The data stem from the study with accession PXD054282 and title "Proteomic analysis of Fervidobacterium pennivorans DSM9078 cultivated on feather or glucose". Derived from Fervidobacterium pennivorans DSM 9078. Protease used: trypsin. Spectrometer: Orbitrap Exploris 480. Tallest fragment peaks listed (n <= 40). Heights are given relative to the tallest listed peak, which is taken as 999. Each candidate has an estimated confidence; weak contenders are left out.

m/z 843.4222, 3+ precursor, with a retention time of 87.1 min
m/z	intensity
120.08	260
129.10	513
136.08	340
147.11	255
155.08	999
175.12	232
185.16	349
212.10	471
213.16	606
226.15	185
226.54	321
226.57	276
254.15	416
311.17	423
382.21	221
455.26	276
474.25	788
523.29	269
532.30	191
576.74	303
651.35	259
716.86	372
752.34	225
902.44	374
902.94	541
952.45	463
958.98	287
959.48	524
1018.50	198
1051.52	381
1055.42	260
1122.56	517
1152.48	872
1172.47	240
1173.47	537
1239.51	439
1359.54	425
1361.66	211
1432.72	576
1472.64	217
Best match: GPDGKPVPTLTLLSPGMDYDPMRA
Estimated confidence: 90%
Monoisotopic mass: 2527.2451 Da; Mass error: -0.1 ppm; Share of listed intensity explained: 32%; Backbone bonds with an ion: 8 of 23; Protein match: ABC-type dipeptide transport system, periplasmic component (Ferpe_1462, H9UDD8); Position in protein: 430-453; Observed mass: 2527.245 Da; Cleavage: one end was not made by the enzyme; Residues the ladder does not order: G1-P2, D3-V7, P8-T11, G16-D18, Y19-D20, P21-A24
Identified fragments: y4 474.25, y6 752.34, y9 1055.42, y10 1152.48, y10(2+) 576.74, y11 1239.51, b2 155.08, b7 651.35, b11(2+) 532.30, b11-H2O(2+) 523.29, immonium Y 136.08